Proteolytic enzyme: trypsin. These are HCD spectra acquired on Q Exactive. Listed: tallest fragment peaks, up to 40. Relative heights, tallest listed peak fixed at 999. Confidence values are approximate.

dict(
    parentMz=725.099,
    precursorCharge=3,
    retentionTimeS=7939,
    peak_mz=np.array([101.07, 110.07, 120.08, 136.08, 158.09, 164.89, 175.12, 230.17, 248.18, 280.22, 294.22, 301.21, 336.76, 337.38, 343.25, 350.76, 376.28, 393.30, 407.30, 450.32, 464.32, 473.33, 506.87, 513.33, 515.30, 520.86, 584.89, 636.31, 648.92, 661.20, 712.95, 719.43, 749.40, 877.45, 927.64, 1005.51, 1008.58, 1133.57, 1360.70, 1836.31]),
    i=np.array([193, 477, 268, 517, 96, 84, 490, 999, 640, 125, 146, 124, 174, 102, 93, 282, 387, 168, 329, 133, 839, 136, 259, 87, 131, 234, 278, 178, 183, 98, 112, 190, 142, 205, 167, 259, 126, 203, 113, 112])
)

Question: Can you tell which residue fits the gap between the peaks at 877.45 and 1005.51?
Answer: A difference of 128.06 is observed; it matches glutamine (Q), residue mass 128.06.

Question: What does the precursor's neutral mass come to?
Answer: 2172.275 Da, the result of (m/z minus 1.00728) times 3.

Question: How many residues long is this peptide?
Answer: 14 residues.

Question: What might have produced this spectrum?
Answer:
#1 [+229.1629]-K[+229.1629]LLNIQQQLTC[+57.0215]SLR - confident

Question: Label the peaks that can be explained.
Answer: 101.07: Imm-Q | 158.09: y1-17 | 175.12: y1 | 230.17: tag ion | 294.22: b1^2 | 350.76: b2^2 | 407.30: b3^2 | 464.32: b4^2 | 520.86: b5^2 | 584.89: b6^2 | 636.31: y5 | 648.92: b7^2 | 712.95: b8^2 | 719.43: parent-17^3 | 749.40: y6 | 877.45: y7 | 927.64: b4 | 1005.51: y8 | 1133.57: y9 | 1360.70: y11

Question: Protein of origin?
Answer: Cytospin-B (Specc1, Q5SXY1), residues 482 to 495.

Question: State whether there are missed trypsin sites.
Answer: Total missed: 1 (after K1).